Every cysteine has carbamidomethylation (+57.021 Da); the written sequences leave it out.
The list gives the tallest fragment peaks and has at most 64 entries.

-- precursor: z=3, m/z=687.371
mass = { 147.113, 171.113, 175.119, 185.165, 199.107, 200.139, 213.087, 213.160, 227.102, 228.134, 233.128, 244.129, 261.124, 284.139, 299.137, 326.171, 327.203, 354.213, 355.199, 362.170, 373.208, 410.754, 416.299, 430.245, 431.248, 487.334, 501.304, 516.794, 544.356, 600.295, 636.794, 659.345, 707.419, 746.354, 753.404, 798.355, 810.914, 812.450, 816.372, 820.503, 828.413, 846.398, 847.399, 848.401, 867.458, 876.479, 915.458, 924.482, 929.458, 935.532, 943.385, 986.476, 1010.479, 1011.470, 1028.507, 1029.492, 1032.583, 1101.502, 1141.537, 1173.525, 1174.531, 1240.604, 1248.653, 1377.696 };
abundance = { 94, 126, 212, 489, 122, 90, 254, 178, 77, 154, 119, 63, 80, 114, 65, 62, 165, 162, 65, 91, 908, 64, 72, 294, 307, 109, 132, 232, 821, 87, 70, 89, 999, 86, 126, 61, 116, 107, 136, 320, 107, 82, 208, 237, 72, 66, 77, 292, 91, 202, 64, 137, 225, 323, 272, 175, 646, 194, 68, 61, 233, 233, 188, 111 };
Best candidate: VINLDKESEPDIYGAIKR
Confidence: almost certain, 99%
Molecular formula: C91H150N24O30; Calculated monoisotopic mass: 2059.0950 Da; Intensity explained: 55%; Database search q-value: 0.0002; Taxon: Segatella baroniae; Observed mass: 2059.091 Da; Residues the ladder does not order: V1-I2, S8-E9, I16-K17
Explained peaks: 175.119 [y1], 185.165 [a2], 199.107 [int EP-28], 200.139 [y3-17^2], 213.087 [int PD], 213.160 [b2], 227.102 [int EP], 228.134 [int IN], 244.129 [int DK], 326.171 [int PDI], 327.203 [b3], 354.213 [y6^2], 410.754 [y7^2], 416.299 [y3], 487.334 [y4], 516.794 [y9^2], 544.356 [y5], 707.419 [y6], 753.404 [y13^2], 810.914 [y14^2], 812.450 [b7], 820.503 [y7], 867.458 [y15^2], 924.482 [y16^2], 935.532 [y8], 1032.583 [y9], 1240.604 [b11], 1248.653 [y11], 1377.696 [y12]

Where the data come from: The biological source of the sample is Segatella baroniae B14. Experimental condition: strain: B14; material: cells; medium: M2-B. The protein sample was treated with trypsin for digestion. The measurements used Q Exactive HF as the mass spectrometer and HCD for fragmentation.